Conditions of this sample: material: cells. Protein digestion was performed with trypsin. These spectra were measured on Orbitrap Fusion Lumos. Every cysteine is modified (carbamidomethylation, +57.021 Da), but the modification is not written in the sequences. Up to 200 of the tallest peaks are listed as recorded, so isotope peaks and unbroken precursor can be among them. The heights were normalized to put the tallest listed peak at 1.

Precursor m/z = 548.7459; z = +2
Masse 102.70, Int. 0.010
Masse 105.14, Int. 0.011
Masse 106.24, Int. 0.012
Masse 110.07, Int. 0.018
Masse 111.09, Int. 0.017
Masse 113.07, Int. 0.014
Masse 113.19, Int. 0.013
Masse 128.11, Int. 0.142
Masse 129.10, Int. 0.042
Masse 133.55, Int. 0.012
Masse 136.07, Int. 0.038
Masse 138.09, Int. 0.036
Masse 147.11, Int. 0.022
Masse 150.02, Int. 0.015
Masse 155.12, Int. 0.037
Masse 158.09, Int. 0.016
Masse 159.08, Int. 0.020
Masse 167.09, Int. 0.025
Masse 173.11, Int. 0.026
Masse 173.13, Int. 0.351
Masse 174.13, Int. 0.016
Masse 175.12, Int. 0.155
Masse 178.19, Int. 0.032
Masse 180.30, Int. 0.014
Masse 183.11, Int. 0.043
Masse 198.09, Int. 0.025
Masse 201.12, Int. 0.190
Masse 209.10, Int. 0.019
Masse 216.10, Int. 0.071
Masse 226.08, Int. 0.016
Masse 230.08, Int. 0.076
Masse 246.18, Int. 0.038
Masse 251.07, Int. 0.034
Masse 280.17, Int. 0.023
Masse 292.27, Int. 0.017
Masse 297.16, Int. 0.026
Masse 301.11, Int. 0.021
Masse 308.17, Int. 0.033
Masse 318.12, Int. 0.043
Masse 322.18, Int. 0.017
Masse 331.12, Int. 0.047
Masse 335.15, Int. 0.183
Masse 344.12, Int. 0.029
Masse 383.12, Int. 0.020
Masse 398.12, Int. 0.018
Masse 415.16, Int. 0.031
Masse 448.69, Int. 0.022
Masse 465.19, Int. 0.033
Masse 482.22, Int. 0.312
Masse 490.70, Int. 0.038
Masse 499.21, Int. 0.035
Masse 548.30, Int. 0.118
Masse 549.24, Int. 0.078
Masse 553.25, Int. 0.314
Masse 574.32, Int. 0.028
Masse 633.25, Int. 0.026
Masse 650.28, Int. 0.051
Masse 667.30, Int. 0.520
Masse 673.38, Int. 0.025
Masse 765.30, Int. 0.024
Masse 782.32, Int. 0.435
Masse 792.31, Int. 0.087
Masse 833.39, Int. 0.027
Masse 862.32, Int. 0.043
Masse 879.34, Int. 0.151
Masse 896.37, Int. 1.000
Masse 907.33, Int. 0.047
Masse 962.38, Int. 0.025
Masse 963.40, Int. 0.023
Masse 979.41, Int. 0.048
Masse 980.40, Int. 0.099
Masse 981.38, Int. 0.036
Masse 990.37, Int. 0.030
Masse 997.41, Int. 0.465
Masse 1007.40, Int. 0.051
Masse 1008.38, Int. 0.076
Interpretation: VTNDNAFCR (99%)
Modified residues: only the fixed ones
Calculated mass: 1095.4767 Da
Error: +0.5 ppm
Intensity explained: 75%
Cleavages seen: 8 of 8
Observed mass: 1095.477 Da
Order not shown by the fragments: none
Fragment annotation: y1 = 175.12; y2 = 335.15; y3 = 482.22; y4 = 553.25; y5 = 667.30; y6 = 782.32; y7 = 896.37; y7^2+ = 448.69; y8 = 997.41; y8^2+ = 499.21; b2 = 201.12; y1-NH3 = 158.09; y2-NH3 = 318.12; y3-NH3 = 465.19; y5-NH3 = 650.28; y6-NH3 = 765.30; y7-NH3 = 879.34; y8-H2O = 979.41; y8-NH3^2+ = 490.70; b2-H2O = 183.11; b3-H2O = 297.16; a2 = 173.13; int(TN-H2O) = 198.09; int(TN) = 216.10; int(ND) = 230.08; int(DNA) = 301.11; int(TND) = 331.12; int(NDN) = 344.12; int(NDNA) = 415.16; a2 M+1 = 174.13